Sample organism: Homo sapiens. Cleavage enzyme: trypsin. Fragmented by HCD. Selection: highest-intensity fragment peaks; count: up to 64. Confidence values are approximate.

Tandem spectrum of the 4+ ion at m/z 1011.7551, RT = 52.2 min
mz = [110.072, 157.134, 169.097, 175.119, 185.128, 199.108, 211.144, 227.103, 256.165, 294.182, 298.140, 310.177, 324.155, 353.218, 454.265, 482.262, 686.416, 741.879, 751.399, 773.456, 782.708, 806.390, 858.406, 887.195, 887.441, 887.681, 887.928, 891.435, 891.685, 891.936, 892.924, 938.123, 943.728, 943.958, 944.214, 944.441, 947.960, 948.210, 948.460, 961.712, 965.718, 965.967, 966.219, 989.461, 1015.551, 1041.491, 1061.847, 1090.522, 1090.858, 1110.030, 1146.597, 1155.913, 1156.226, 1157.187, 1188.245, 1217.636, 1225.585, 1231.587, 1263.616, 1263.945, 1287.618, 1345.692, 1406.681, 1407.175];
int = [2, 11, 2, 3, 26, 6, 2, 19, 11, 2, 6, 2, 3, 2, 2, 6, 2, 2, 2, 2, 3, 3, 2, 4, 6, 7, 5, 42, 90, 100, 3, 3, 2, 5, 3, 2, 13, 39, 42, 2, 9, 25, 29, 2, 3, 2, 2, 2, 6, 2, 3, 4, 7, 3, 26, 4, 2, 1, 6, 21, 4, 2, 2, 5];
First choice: ALAPEPPVSQELPC(+57.02)SSEGSRENLLHQAMQNSGIVLER
Assignment confidence: probable
PTMs: carbamidomethylation on C14
Molecular formula: C170H279N51O59S2
Matched intensity: 38%
Protein: Transcription factor E4F1 (E4F1, Q66K89)
Protein positions: 348-384
Species: Homo sapiens
Fragment annotation:
mz,ion
110.07,imm. H
157.13,a2
175.12,y1
185.13,b2
256.17,b3
353.22,b4
454.27,a5
482.26,b5
686.42,y6
741.88,y13²⁺
751.40,y20³⁺
773.46,y7
938.12,y25³⁺
947.96,y34⁴⁺
948.21,y34⁴⁺+i
948.46,y34⁴⁺+2i
1015.55,y9
1090.52,y29³⁺
1090.86,y29³⁺+i
1146.60,y10
1155.91,y31³⁺
1188.25,y32³⁺
1217.64,y11
1263.62,y34³⁺
1263.95,y34³⁺+i
1345.69,y12
1406.68,y25²⁺
1407.18,y25²⁺+i